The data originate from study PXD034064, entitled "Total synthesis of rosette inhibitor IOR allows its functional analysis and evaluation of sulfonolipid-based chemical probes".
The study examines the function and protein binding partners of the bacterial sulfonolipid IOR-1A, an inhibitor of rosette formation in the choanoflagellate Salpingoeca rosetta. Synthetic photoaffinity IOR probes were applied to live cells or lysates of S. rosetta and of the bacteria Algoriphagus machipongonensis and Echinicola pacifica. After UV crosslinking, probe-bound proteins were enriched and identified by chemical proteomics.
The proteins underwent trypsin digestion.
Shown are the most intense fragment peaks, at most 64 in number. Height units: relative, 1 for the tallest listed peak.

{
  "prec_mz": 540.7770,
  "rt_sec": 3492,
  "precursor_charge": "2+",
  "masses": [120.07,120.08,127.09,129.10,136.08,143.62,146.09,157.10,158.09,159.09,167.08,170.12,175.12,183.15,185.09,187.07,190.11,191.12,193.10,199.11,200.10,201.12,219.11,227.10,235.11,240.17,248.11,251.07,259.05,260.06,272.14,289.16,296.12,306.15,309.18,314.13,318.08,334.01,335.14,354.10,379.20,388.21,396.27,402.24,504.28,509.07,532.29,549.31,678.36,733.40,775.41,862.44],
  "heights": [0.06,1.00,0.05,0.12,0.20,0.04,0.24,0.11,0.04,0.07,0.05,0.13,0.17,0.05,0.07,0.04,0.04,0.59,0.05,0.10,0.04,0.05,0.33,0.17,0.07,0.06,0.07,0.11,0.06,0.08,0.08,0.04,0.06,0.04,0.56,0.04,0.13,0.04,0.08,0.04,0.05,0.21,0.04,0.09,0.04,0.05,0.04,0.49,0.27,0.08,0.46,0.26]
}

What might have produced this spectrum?
AFSPEFLNR [99%]

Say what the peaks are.
ion	m/z
Imm-F	120.08
internal SP-CO	157.10
y1-NH3	158.09
internal SP-H2O	167.08
y1	175.12
internal SP	185.09
a2	191.12
internal PE-CO	199.11
b2	219.11
internal PE	227.10
internal FS	235.11
y2-NH3	272.14
y2	289.16
internal SPE-H2O	296.12
b3	306.15
internal SPE	314.13
y6-H2O 2+	379.20
y6 2+	388.21
y3	402.24
y4-NH3	532.29
y4	549.31
y5	678.36
y6	775.41
y7	862.44

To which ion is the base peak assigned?
Peak m/z 120.08 -> Imm-F: the immonium ion of phenylalanine.

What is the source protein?
ATP-dependent Clp protease ClpC (clpC, A0A918Q6E0, Echinicola pacifica), residues 724 to 732; number of other genes with the same peptide: 1.